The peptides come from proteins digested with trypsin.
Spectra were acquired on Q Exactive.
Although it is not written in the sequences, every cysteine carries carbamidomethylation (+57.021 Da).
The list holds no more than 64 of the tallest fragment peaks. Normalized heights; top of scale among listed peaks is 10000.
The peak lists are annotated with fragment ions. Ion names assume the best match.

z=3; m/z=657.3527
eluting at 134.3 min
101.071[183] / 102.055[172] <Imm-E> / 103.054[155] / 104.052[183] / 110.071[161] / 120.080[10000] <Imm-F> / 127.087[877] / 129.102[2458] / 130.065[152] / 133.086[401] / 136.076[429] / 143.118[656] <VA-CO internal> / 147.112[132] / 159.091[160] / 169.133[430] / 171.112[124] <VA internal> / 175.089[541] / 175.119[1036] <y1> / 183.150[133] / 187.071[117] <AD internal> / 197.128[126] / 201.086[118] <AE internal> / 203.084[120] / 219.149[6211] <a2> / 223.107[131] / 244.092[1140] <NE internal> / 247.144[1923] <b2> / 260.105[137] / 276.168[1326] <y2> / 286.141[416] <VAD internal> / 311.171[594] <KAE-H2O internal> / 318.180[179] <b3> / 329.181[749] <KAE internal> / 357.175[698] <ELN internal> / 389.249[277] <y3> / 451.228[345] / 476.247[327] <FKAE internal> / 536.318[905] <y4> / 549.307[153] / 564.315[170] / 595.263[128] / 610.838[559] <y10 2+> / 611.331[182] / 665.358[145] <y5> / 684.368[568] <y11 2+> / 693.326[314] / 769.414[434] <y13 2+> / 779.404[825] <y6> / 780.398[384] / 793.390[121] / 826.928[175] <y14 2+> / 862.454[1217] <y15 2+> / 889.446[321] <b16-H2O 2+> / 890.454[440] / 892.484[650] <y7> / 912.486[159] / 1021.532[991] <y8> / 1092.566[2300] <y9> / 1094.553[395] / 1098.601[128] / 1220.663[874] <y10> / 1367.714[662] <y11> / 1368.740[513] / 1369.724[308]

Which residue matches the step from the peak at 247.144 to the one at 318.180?
Between the peaks lies a gap of 71.036, matching alanine (A), for which the residue mass is 71.037.

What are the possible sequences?
- FVADGIFKAELNEFLTR (secure, 99%)

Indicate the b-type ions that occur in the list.
b2 and b3.

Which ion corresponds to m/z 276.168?
The ion y2 accounts for m/z 276.168: the last 2 residues (TR), charge 1+.